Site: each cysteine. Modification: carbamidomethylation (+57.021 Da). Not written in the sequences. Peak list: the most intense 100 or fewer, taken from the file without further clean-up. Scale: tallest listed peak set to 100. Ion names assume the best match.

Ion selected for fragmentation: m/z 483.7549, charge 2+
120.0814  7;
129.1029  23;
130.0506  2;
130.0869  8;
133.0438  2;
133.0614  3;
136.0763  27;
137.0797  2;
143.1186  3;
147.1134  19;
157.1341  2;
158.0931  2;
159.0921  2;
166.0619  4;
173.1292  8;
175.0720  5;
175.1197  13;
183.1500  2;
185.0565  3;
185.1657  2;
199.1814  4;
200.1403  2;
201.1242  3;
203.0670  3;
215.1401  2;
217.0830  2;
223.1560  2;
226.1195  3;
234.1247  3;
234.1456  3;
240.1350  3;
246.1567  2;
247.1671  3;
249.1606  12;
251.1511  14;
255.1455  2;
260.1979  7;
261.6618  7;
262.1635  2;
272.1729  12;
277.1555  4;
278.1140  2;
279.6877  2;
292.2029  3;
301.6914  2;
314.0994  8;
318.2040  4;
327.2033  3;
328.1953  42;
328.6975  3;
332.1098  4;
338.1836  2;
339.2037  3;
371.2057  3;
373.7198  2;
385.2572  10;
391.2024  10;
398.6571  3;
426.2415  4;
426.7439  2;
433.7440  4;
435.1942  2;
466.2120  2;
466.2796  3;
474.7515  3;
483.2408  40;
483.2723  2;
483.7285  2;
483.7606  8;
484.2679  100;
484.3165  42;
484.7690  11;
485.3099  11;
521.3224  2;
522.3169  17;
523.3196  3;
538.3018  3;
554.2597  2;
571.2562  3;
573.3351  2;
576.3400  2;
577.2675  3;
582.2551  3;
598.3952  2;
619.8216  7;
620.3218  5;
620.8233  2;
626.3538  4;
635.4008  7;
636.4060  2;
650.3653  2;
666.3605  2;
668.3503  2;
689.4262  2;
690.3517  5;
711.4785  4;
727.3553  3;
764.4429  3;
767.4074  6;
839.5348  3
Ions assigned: y1 at 175.12, y2 at 272.17, y3 at 385.26, y4 at 522.32, y4(2+) at 261.66, y5 at 635.40, y5(2+) at 318.20, y6 at 764.44, y7(2+) at 426.24, b2 at 203.07, b3 at 332.11, b5 at 582.26, y1-17 at 158.09, y2-17 at 255.15, y6-18(2+) at 373.72, b2-18 at 185.06, b3-18 at 314.10, a2 at 175.07, a5 at 554.26, prec-18(2+) at 474.75, y4(2+) M+1 at 262.16, y7(2+) M+1 at 426.74, y4 M+1 at 523.32, y5 M+1 at 636.41
Sequences that fit:
  DSELHLPR: 98%
Modified residues: none; Calculated mass: 965.4930 Da; Mass error: +2.3 ppm; Intensity explained: 18%; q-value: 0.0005

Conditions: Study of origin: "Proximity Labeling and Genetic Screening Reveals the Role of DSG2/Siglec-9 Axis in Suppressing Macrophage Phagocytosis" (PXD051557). Source organism: Homo sapiens. Sample details: strain: A375 melanoma cell line; material: cells; extract: streptavidin enrichment of biotinylated proteins. Enzymatic digestion was performed using trypsin. For these measurements the instrument was Q Exactive and fragmentation was done by HCD.